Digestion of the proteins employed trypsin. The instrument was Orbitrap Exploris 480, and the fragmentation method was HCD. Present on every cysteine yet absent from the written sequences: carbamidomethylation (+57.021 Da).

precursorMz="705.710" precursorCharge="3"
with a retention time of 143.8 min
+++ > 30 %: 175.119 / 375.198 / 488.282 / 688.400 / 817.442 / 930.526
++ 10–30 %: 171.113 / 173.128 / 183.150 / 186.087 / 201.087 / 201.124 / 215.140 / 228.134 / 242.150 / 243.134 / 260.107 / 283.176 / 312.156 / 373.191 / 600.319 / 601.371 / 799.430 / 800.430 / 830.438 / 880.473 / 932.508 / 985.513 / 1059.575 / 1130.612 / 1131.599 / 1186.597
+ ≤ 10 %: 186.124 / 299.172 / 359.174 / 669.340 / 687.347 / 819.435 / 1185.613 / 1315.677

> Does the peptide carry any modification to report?
No, none to report.

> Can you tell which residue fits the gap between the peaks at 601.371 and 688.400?
Subtraction gives 87.029, which matches the residue mass of serine (S) (87.032).

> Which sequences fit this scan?
VAGMLQSLGQAEIESIIAER
Probability: 99%

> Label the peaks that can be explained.
175.119: y1, 375.198: y3, 488.282: y4, 601.371: y5, 688.400: y6, 817.442: y7, 930.526: y8, 1059.575: y9, 1130.612: y10, 1315.677: y12, 171.113: b2, 228.134: b3, 359.174: b4, 600.319: b6, 687.347: b7, 800.430: b8, 985.513: b10, 799.430: y7-H2O, 669.340: b7-H2O, 173.128: internal SL-CO, 186.087: internal GQ, 201.087: internal AE, 201.124: internal SL, 215.140: internal EI-CO, 242.150: internal LQ, 243.134: internal EI, 260.107: internal AGM, 299.172: internal LGQ, 373.191: internal MLQ

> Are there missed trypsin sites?
None were missed.